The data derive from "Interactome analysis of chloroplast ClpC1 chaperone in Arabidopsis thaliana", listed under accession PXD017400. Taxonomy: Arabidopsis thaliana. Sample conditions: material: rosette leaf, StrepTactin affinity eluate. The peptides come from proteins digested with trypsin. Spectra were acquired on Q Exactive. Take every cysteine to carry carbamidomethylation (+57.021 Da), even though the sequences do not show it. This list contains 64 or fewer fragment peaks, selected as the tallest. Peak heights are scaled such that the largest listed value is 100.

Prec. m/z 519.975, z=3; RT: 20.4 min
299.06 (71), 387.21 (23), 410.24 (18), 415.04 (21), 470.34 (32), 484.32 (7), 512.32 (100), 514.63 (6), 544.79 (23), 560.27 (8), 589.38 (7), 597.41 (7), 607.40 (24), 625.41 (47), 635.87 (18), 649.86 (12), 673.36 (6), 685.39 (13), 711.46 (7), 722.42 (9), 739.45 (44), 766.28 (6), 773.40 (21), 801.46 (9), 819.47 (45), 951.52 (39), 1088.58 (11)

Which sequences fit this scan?
RILEINPDHPIIK (confidence 99%)

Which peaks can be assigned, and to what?
410.24  y(7)++
470.34  y(4)
484.32  a(4)
512.32  b(4)
544.79  b(9)++
597.41  a(5)
607.40  y(5)
625.41  b(5)
635.87  y(11)-H2O++
649.86  b(11)++
722.42  y(6)
739.45  b(6)
801.46  y(7)-H2O
819.47  y(7)
951.52  b(8)
1088.58  b(9)

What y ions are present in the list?
y4, y5, y6 and y7.